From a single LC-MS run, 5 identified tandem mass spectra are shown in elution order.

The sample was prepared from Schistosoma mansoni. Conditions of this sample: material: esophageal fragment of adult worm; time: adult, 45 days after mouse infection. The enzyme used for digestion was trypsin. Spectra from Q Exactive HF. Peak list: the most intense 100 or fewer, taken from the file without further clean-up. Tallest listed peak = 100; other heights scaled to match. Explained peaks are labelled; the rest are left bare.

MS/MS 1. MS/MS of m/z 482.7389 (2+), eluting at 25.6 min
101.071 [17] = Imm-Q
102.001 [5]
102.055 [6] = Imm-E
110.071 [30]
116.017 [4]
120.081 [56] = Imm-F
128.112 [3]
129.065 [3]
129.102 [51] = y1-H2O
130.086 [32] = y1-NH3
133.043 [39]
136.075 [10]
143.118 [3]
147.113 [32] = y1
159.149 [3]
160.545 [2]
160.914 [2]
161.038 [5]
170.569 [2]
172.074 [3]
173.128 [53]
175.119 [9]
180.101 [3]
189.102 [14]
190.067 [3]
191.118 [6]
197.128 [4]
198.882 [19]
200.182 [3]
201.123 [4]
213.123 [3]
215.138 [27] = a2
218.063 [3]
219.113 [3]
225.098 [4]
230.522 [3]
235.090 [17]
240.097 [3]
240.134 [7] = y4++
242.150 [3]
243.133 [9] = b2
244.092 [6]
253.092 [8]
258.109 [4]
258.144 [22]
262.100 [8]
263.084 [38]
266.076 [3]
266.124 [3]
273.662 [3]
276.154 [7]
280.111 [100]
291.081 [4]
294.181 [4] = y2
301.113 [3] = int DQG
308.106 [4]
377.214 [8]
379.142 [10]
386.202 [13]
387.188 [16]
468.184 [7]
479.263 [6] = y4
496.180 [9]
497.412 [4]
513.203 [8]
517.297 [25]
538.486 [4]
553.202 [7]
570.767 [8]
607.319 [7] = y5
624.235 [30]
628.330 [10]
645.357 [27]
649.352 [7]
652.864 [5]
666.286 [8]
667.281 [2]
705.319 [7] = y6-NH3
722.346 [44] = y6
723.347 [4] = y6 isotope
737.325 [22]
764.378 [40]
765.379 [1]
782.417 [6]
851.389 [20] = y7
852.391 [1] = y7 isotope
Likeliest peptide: LEDQGQFK
Confidence in the match: high
Modified residues: none
Theoretical neutral mass: 963.4662 Da
Share of listed intensity explained: 31%
Order taken from the database: G5-Q6
Another precursor seems to contribute: C[Carbamidomethyl]FAGDDHQIQEK (3+), giving y2 276.154, b2 308.106, b3 379.142, y4 517.297, y5 645.357, y6 782.417

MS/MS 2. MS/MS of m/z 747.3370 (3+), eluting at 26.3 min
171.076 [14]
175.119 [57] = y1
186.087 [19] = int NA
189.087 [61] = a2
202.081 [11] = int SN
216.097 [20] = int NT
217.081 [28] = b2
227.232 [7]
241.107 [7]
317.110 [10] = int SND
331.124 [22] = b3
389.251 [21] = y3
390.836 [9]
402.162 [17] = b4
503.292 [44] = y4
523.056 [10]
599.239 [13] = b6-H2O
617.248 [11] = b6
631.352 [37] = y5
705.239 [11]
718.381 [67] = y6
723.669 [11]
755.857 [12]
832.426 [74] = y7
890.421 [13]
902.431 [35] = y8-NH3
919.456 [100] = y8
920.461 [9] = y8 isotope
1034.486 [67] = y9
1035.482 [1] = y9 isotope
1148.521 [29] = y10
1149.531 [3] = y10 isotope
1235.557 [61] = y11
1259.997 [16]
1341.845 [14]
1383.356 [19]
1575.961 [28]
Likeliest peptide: SENANTVSTTSNDSNSQNTIR
Confidence in the match: high
Modified residues: none
Theoretical neutral mass: 2238.9949 Da
Share of listed intensity explained: 83%
Order taken from the database: S1-E2, N5-T6, V7-T10, T19-I20

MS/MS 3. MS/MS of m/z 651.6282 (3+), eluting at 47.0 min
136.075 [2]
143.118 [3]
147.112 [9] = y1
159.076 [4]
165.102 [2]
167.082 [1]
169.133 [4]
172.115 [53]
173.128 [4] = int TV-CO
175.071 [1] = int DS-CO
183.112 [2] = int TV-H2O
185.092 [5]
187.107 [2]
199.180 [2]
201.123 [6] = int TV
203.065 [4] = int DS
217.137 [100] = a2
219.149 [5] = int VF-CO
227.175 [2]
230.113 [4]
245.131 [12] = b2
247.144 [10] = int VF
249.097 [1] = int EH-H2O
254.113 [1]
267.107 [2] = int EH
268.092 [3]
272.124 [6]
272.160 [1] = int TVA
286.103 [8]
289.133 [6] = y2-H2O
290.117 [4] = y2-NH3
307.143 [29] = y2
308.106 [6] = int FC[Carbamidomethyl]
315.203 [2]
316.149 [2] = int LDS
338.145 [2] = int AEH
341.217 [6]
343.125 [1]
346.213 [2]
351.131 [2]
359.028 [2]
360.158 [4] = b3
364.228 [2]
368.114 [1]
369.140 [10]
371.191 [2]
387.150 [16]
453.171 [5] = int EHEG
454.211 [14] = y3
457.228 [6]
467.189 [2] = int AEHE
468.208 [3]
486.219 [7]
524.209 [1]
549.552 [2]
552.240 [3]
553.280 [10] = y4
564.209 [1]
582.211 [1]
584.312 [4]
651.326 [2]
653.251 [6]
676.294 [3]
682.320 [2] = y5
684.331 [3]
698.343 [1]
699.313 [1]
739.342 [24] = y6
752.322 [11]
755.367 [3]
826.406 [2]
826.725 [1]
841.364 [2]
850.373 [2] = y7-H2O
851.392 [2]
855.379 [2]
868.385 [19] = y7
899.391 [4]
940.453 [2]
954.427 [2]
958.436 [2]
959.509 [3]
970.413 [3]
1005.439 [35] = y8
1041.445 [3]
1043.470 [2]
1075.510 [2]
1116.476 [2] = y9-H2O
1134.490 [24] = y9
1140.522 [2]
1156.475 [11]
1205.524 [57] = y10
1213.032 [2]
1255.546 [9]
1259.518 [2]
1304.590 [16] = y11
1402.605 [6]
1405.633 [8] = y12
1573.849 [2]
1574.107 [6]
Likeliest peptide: MLDSTTVAEHEGEVFC[Carbamidomethyl]K
Confidence in the match: high
Modified residues: carbamidomethylation on C16
Theoretical neutral mass: 1951.8656 Da
Share of listed intensity explained: 61%
Order taken from the database: M1-L2, S4-T5

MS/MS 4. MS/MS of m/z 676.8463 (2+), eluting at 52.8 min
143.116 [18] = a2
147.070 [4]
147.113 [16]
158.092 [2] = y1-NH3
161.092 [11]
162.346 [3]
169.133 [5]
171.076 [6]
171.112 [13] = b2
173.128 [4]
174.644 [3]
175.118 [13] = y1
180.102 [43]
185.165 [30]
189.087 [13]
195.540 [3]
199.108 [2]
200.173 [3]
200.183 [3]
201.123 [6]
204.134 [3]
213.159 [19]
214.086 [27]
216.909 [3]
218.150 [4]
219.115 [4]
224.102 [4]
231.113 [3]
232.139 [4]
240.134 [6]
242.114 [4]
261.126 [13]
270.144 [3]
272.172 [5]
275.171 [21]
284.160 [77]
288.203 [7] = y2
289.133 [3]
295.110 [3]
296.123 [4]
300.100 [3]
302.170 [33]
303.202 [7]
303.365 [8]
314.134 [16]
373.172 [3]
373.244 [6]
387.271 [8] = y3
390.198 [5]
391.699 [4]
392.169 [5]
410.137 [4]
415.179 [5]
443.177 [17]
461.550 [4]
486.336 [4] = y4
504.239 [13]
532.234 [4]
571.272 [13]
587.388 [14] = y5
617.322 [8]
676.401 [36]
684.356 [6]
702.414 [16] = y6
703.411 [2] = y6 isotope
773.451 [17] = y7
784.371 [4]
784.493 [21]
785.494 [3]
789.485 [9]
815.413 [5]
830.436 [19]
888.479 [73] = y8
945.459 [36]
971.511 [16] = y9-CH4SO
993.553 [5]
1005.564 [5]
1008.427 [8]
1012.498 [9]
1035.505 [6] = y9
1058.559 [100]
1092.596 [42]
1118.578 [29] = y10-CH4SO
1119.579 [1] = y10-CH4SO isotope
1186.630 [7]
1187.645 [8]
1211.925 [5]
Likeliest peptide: AVFM[Oxidation]DADTVVLR
Confidence in the match: high
Modified residues: oxidation on M4
Theoretical neutral mass: 1351.6806 Da
Share of listed intensity explained: 22%
Order taken from the database: A1-V2
Another precursor seems to contribute: TSLVPTDEKIDNVLNDGAK (3+), giving y1 147.113, b2 189.087, y2 218.150, y3 275.171, b3 302.170, y4 390.198, y5 504.239, y6 617.322, y8 830.436, y9 945.459

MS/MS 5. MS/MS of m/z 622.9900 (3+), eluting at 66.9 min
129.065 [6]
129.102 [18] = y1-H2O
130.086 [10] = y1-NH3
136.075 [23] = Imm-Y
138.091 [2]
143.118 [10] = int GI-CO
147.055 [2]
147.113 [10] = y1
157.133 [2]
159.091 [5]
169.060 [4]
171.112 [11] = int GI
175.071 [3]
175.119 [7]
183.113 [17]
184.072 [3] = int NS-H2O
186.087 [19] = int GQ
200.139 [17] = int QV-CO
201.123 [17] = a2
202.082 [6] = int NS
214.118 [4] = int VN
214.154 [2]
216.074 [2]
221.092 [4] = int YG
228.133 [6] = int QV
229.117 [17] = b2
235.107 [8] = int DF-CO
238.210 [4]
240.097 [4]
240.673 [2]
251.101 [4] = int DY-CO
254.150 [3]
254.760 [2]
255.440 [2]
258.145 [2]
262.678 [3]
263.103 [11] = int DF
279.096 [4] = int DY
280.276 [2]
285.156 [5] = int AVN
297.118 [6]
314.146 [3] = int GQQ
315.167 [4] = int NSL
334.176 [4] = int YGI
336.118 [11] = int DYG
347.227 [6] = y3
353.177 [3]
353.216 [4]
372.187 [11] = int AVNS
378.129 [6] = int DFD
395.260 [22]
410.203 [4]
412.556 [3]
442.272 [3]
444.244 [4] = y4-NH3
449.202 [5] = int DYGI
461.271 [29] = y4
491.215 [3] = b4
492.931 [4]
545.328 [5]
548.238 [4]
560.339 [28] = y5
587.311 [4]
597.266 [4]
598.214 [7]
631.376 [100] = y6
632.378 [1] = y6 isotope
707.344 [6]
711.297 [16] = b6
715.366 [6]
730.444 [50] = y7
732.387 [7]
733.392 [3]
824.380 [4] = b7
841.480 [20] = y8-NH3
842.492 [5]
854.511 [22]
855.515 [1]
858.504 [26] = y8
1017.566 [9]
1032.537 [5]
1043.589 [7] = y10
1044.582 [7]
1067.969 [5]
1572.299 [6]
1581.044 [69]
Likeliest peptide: LDFDYGIGQQVAVNSLK
Confidence in the match: high
Modified residues: none
Theoretical neutral mass: 1865.9523 Da
Share of listed intensity explained: 65%
Order taken from the database: L1-D2, F3-D4, Y5-G6, G8-Q9, S15-L16